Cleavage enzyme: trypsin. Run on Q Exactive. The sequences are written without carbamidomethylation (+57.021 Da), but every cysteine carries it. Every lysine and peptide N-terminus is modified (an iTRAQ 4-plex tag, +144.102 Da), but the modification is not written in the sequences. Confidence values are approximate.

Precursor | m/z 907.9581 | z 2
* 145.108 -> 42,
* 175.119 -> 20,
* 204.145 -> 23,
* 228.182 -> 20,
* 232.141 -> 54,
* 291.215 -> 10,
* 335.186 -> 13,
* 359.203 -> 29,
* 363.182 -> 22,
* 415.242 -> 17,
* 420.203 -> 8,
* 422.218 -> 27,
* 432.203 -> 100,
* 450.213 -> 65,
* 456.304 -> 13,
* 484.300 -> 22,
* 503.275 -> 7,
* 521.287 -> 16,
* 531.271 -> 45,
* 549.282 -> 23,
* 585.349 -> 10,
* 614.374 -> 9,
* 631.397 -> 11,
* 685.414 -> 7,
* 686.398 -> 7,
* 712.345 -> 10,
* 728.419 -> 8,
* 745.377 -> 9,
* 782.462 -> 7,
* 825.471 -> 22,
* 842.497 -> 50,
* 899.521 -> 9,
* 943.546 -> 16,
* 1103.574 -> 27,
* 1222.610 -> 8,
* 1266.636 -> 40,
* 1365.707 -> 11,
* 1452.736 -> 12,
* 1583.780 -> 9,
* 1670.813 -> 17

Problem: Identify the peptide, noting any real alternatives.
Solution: SMSVYCTPNKPSR
Probability: 0.99

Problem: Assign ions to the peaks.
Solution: b3-H2O+ 432.203, b3+ 450.213, b1+ 232.141, y6+ 842.497, b4-H2O+ 531.271, whole tag 145.108, y9+ 1266.636, y3+ 359.203, a3+ 422.218, y8+ 1103.574, b4+ 549.282, a1+ 204.145, y6-NH3+ 825.471, b2+ 363.182, internal PNK 484.300, y1+ 175.119, a4+ 521.287, y7+ 943.546, a2+ 335.186, y11+ 1452.736, y10+ 1365.707, y4+ 631.397, b5+ 712.345, internal TPNK 585.349, y4-NH3+ 614.374, y12+ 1583.780, y5-NH3+ 728.419

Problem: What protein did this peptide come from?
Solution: Sarcoplasmic/endoplasmic reticulum calcium ATPase 2 (Atp2a2, O55143), residues 493 to 505.